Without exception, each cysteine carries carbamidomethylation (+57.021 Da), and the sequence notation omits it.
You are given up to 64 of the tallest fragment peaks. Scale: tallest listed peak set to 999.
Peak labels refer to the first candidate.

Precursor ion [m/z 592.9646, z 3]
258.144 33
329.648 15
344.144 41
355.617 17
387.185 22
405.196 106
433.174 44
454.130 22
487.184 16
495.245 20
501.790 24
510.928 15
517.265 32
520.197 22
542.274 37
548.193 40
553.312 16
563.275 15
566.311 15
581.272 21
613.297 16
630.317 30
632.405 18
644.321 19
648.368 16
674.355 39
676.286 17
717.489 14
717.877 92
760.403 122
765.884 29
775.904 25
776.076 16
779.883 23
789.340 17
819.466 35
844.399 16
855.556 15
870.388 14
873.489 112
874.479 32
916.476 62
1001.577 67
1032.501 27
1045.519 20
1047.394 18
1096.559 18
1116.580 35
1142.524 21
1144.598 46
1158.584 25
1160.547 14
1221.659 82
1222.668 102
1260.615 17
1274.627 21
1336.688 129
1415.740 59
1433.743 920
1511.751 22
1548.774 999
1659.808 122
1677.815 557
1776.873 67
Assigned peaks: 405.196 -> y3, 760.403 -> y6, 873.489 -> y7, 1001.577 -> y8, 1221.659 -> y10, 1336.688 -> y11, 1433.743 -> y12, 1548.774 -> y13, 1677.815 -> y14, 344.144 -> b3, 258.144 -> y2-18, 387.185 -> y3-18, 1415.740 -> y12-18, 765.884 -> y13-18^2, 1659.808 -> y14-18, 1776.873 -> parent, 1222.668 -> y10+i
Proposed sequence: VEDPDGYKIELIEEK, almost certain, 99%
PTMs: none
Elemental formula: C79H125N17O29
Monoisotopic mass: 1775.8829 Da
Precursor mass error: -6.2 ppm
Explained intensity: 75%
Cleavages seen: 9 of 14
Observed mass: 1775.872 Da

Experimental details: Digestion was done with trypsin. The instrument used was timsTOF Pro.